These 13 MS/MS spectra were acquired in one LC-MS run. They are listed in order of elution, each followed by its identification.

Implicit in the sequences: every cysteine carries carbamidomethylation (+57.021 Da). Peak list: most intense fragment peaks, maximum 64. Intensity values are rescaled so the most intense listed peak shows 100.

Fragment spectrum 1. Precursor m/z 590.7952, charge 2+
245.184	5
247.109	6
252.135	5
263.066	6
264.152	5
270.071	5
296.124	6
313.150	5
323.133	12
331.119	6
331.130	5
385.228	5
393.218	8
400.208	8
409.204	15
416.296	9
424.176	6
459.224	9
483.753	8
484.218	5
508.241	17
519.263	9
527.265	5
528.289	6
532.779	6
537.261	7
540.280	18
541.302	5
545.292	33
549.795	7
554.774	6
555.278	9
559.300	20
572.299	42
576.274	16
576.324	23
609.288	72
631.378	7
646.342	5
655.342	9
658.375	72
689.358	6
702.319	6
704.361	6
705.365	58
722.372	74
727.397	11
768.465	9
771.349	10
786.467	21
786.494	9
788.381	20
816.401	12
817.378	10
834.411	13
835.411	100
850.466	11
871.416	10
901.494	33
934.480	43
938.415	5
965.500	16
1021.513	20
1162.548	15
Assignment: TNDKITDM[Oxidation]VK
Probability correct: 99%
Next best: n/a
Mass error: -4.0 ppm
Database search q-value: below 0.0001
Observed mass: 1179.576 Da
Assignments: 393.22 (y3 +M[Oxidation]VK), 508.24 (y4 +D), 609.29 (y5 +T), 722.37 (y6 +I), 850.47 (y7 +K), 965.50 (y8 +D), 540.28 (y9++ +N), 331.13 (b3 +TND), 459.22 (b4 +K), 572.30 (b5 +I), 788.38 (b7 +TD), 545.29 (y5-CH4SO), 658.38 (y6-CH4SO), 704.36 (y6-H2O), 555.28 (b5-NH3), 655.34 (b6-H2O), 771.35 (b7-NH3), 871.42 (b8-CH4SO)

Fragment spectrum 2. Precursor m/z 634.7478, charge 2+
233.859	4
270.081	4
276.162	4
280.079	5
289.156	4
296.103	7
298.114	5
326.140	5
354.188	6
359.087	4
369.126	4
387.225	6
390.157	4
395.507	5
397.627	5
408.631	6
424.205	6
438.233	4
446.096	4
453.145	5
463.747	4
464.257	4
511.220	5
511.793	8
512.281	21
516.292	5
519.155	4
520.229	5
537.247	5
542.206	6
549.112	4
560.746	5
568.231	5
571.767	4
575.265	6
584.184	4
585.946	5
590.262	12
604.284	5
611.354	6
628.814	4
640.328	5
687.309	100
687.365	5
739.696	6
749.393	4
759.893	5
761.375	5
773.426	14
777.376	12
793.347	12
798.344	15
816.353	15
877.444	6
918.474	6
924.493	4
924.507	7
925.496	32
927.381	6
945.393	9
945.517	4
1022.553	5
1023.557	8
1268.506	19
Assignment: CYEEPPGECK
Probability correct: 90%
Next best: n/a
Mass error: -3.1 ppm
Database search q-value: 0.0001
Observed mass: 1267.481 Da
Assignments: 590.26 (y5), 687.31 (y6 +P), 816.35 (y7 +E), 945.39 (y8 +E), 453.15 (b3 +CYE), 798.34 (y7-H2O), 927.38 (y8-H2O), 296.10 (a2)

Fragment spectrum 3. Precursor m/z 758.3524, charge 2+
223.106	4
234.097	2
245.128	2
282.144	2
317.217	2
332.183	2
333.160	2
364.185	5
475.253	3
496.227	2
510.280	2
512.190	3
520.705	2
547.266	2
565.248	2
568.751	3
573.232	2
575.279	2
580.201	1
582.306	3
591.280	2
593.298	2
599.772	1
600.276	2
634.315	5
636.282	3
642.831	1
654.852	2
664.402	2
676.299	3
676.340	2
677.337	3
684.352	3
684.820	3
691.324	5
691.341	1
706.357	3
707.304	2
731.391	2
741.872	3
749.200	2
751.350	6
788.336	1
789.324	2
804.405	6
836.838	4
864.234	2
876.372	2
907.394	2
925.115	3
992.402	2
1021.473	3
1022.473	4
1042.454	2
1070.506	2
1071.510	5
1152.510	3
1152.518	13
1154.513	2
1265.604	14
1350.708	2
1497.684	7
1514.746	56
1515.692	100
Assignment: SYLMSDKTDQEAK
Probability correct: 90%
Next best: n/a
Mass error: -1.3 ppm
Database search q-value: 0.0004
Observed mass: 1514.690 Da
Assignments: 475.25 (y4), 691.32 (y6 +TD), 1021.47 (y9 +SDK), 1152.52 (y10 +M), 1265.60 (y11 +L), 364.19 (b3 +SYL), 676.30 (b12-H2O++), 223.11 (a2), 1515.69 (prec)

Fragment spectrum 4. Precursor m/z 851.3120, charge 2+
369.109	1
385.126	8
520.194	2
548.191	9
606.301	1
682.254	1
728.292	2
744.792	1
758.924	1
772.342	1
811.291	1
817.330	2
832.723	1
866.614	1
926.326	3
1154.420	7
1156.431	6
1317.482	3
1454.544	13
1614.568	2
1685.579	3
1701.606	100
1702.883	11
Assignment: SCHYPMDECTMDR
Probability correct: 99%
Next best: n/a
Mass error: +2.5 ppm
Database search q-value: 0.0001
Observed mass: 1700.609 Da
Assignments: 682.25 (y5), 926.33 (y7 +DE), 1154.42 (y9 +PM), 1317.48 (y10 +Y), 1454.54 (y11 +H), 1614.57 (y12 +C), 385.13 (b3 +SCH), 548.19 (b4 +Y), 520.19 (a4), 1701.61 (prec)

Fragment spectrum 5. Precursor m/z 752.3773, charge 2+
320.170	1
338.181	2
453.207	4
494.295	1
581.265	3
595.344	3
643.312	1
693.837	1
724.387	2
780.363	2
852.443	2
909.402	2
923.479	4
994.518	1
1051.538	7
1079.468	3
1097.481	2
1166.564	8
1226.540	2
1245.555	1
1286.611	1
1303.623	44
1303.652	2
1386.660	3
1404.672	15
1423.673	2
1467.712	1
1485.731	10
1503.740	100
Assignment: VTHDGAAQETSFLK
Probability correct: 99%
Next best: n/a
Mass error: +2.3 ppm
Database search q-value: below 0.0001
Observed mass: 1502.740 Da
Assignments: 494.30 (y4), 595.34 (y5 +T), 724.39 (y6 +E), 852.44 (y7 +Q), 923.48 (y8 +A), 994.52 (y9 +A), 1051.54 (y10 +G), 1166.56 (y11 +D), 1303.62 (y12 +H), 1404.67 (y13 +T), 338.18 (b3 +VTH), 453.21 (b4 +D), 581.27 (b6 +GA), 780.36 (b8 +AQ), 909.40 (b9 +E), 1097.48 (b11 +TS), 643.31 (y12-H2O++), 1386.66 (y13-H2O), 693.84 (y13-H2O++), 320.17 (b3-H2O), 1079.47 (b11-H2O), 1226.54 (b12-H2O), 1503.74 (prec)

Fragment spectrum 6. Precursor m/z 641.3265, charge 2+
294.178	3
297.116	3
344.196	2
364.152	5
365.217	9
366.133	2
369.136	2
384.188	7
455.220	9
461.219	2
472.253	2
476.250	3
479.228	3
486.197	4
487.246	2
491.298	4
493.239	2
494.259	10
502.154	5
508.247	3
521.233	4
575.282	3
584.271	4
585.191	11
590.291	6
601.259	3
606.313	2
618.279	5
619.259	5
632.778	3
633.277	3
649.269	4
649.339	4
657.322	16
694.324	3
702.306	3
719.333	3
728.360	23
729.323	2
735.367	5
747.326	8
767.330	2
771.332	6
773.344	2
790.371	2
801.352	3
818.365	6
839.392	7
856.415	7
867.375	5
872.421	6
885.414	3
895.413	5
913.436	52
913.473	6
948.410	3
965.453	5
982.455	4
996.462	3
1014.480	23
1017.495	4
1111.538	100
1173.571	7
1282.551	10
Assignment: AVPTGQAYEAFK
Probability correct: 99%
Next best: n/a
Mass error: -1.3 ppm
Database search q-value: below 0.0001
Observed mass: 1280.638 Da
Assignments: 294.18 (y2 +FK), 365.22 (y3 +A), 494.26 (y4 +E), 657.32 (y5 +Y), 728.36 (y6 +A), 856.42 (y7 +Q), 913.44 (y8 +G), 1014.48 (y9 +T), 1111.54 (y10 +P), 476.25 (y4-H2O), 839.39 (y7-NH3), 364.15 (int AYE), 384.19 (int PTGQ), 455.22 (int PTGQA)

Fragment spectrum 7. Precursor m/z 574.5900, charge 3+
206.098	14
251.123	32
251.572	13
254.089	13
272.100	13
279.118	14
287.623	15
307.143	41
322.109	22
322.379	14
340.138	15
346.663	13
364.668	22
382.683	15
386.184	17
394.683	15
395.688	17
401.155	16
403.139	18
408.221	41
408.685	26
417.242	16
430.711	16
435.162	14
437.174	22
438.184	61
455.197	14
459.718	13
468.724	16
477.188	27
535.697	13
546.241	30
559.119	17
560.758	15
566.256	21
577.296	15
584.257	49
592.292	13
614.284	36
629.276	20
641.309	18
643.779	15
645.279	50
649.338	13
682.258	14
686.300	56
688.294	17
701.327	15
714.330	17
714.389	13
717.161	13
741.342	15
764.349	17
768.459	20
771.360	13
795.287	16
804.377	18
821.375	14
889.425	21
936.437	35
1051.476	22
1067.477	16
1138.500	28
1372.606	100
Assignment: MFAPHSDHITFMCK
Probability correct: 99%
Next best: n/a
Mass error: -2.4 ppm
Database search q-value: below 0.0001
Observed mass: 1720.748 Da
Assignments: 307.14 (y2 +CK), 438.18 (y3 +M), 686.30 (y5 +TF), 936.44 (y7 +HI), 468.72 (y7++), 1051.48 (y8 +D), 1138.50 (y9 +S), 1372.61 (y11 +PH), 279.12 (b2 +MF), 584.26 (b5 +APH), 459.72 (y7-H2O++), 560.76 (y9-H2O++), 629.28 (y10-H2O++), 566.26 (b5-H2O), 251.12 (a2), 437.17 (int PHSD)

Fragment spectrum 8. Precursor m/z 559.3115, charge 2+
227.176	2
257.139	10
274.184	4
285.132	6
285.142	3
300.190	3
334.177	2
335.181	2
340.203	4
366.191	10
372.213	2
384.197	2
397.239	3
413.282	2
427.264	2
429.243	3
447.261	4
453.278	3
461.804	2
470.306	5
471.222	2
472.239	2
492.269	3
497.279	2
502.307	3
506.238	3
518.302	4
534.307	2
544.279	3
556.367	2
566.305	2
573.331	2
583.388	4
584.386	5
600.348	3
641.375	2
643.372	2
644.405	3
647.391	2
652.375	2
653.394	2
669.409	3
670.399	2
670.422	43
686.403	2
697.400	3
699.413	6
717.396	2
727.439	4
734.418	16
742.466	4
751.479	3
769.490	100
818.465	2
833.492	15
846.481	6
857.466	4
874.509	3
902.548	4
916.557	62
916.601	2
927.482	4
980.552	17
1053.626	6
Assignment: HFVSLLM[Oxidation]VR
Probability correct: 99%
Next best: n/a
Mass error: -2.6 ppm
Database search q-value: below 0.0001
Observed mass: 1116.608 Da
Assignments: 274.18 (y2 +VR), 534.31 (y4 +LM[Oxidation]), 647.39 (y5 +L), 734.42 (y6 +S), 833.49 (y7 +V), 980.55 (y8 +F), 285.13 (b2 +HF), 384.20 (b3 +V), 697.40 (b6 +SLL), 470.31 (y4-CH4SO), 583.39 (y5-CH4SO), 670.42 (y6-CH4SO), 717.40 (y6-NH3), 769.49 (y7-CH4SO), 916.56 (y8-CH4SO), 366.19 (b3-H2O), 566.31 (b5-H2O), 340.20 (b6-H2O++), 257.14 (a2), 300.19 (int VSL), 334.18 (int FVS)

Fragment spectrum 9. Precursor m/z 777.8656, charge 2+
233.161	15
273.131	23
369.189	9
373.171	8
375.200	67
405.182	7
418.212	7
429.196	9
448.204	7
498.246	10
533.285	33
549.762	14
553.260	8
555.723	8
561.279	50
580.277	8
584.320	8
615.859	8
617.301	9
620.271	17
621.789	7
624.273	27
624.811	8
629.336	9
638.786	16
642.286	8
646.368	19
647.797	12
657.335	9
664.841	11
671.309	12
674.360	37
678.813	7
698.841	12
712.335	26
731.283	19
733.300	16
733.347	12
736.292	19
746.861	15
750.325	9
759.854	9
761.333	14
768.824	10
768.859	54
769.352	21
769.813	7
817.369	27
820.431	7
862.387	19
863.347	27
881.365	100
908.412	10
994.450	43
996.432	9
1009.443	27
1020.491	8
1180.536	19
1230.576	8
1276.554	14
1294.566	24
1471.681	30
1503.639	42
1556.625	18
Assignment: FINWIEQSM[Oxidation]KEN
Probability correct: 90%
Next best: n/a
Mass error: -1.1 ppm
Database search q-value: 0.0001
Observed mass: 1553.717 Da
Assignments: 624.27 (y5), 881.37 (y7 +EQ), 994.45 (y8 +I), 1180.54 (y9 +W), 1294.57 (y10 +N), 647.80 (y10++), 375.20 (b3 +FIN), 561.28 (b4 +W), 674.36 (b5 +I), 373.17 (y3-NH3), 817.37 (y7-CH4SO), 863.35 (y7-H2O), 1230.58 (y10-CH4SO), 1276.55 (y10-H2O), 638.79 (y10-H2O++), 657.34 (b5-NH3), 233.16 (a2), 533.29 (a4), 646.37 (a5), 768.86 (prec-H2O++), 769.35 (prec-NH3++), 405.18 (int M[Oxidation]KE)

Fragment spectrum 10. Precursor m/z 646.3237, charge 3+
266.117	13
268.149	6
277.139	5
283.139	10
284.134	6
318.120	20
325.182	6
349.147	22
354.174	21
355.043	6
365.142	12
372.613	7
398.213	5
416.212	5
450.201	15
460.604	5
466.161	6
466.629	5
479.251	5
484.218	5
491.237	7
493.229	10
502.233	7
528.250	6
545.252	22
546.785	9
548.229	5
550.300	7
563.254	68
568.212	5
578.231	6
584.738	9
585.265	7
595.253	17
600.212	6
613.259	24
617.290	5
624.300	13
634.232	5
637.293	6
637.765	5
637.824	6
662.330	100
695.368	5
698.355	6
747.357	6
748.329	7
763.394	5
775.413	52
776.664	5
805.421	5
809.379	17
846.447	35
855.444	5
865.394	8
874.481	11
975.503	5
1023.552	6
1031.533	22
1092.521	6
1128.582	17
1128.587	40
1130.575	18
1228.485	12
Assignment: YTYGQPVPGQALVEVCR
Probability correct: 90%
Next best: n/a
Mass error: -1.0 ppm
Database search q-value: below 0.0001
Observed mass: 1935.949 Da
Assignments: 563.25 (y4), 662.33 (y5 +V), 775.41 (y6 +L), 846.45 (y7 +A), 1031.53 (y9 +GQ), 1128.58 (y10 +P), 613.26 (b5), 809.38 (b7 +PV), 318.12 (y2-NH3), 545.25 (y4-H2O), 479.25 (y8-NH3++), 595.25 (b5-H2O), 585.27 (a5), 283.14 (int GQP), 349.15 (int YGQ), 354.17 (int PGQA), 450.20 (int TYGQ), 550.30 (int PVPGQA)

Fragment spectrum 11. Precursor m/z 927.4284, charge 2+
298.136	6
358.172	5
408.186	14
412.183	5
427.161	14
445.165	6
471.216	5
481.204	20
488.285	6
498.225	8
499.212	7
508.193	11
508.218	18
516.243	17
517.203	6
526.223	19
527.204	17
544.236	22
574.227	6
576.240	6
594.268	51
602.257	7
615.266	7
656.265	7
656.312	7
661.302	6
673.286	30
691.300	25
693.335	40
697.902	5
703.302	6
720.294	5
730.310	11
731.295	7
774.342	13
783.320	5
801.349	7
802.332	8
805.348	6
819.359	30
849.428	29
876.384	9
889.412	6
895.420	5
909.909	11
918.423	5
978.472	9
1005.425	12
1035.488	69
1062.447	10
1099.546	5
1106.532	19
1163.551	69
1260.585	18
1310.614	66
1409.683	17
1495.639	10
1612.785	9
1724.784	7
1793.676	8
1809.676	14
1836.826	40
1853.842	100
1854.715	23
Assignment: ADGNSVFGAGEGVVWM[Oxidation]NK
Probability correct: 99%
Next best: n/a
Mass error: +0.5 ppm
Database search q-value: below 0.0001
Observed mass: 1852.842 Da
Assignments: 408.19 (y3 +M[Oxidation]NK), 594.27 (y4 +W), 693.34 (y5 +V), 849.43 (y7 +GV), 978.47 (y8 +E), 1035.49 (y9 +G), 1106.53 (y10 +A), 1163.55 (y11 +G), 1310.61 (y12 +F), 1409.68 (y13 +V), 445.17 (b5), 544.24 (b6 +V), 691.30 (b7 +F), 819.36 (b9 +GA), 876.38 (b10 +G), 1005.43 (b11 +E), 1062.45 (b12 +G), 1260.59 (b14 +VV), 1099.55 (y11-CH4SO), 427.16 (b5-H2O), 526.22 (b6-H2O), 527.20 (b6-NH3), 673.29 (b7-H2O), 730.31 (b8-H2O), 731.30 (b8-NH3), 801.35 (b9-H2O), 802.33 (b9-NH3), 516.24 (a6), 895.42 (prec-CH4SO++), 918.42 (prec-H2O++), 1853.84 (prec), 358.17 (int GNSV)

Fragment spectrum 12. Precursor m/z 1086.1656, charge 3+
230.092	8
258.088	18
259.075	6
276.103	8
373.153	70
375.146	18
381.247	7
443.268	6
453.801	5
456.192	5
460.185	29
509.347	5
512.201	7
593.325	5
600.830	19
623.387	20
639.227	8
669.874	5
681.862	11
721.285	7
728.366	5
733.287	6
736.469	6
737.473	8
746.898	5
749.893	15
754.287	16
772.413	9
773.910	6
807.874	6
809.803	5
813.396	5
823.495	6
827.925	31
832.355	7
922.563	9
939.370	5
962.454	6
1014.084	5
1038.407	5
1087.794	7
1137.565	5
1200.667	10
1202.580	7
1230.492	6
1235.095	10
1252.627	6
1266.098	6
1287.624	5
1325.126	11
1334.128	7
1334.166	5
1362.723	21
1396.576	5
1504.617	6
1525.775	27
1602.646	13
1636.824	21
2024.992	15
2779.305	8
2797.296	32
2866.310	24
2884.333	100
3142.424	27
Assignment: NLKPAVISVYDYYQPSDAFETTYMSPCP
Probability correct: 90%
Next best: n/a
Mass error: -0.9 ppm
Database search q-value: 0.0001
Observed mass: 3255.475 Da
Assignments: 276.10 (y2 +CP), 373.15 (y3 +P), 460.19 (y4 +S), 754.29 (y6 +YM), 1602.65 (y14), 3142.42 (y27), 623.39 (b6), 736.47 (b7 +I), 823.50 (b8 +S), 922.56 (b9 +V), 1200.67 (b11 +YD), 600.83 (b11++), 827.93 (b14++ +YYQ), 2024.99 (b18), 2797.30 (b24), 2884.33 (b25 +S), 258.09 (y2-H2O), 1636.82 (b14-H2O), 1325.13 (b23-NH3++), 2779.31 (b24-H2O), 2866.31 (b25-H2O), 381.25 (int PAVI)

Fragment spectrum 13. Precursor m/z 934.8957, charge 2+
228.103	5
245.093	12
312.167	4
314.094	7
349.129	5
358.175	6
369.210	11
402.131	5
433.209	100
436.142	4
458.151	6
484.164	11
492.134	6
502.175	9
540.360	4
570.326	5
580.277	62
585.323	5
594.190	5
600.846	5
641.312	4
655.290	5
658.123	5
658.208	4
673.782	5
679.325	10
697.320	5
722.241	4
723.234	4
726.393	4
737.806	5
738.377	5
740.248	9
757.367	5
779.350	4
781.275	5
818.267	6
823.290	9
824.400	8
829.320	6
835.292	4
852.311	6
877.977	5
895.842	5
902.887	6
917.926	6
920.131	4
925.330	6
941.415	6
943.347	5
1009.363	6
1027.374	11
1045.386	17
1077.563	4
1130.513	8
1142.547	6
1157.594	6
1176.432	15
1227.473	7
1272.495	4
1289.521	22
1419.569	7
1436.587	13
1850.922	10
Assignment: DTDCTFTGFMLFPM[Oxidation]IG
Probability correct: 90%
Next best: n/a
Mass error: -3.3 ppm
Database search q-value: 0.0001
Observed mass: 1867.777 Da
Assignments: 433.21 (y4), 580.28 (y5 +F), 824.40 (y7 +ML), 492.13 (b4), 740.25 (b6 +TF), 1045.39 (b9 +TGF), 1176.43 (b10 +M), 1289.52 (b11 +L), 1436.59 (b12 +F), 369.21 (y4-CH4SO), 314.09 (b3-H2O), 722.24 (b6-H2O), 823.29 (b7-H2O), 1027.37 (b9-H2O), 245.09 (int PM[Oxidation]), 358.18 (int PM[Oxidation]I)

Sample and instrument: The proteins had been digested by trypsin. Analysis was carried out on timsTOF Pro.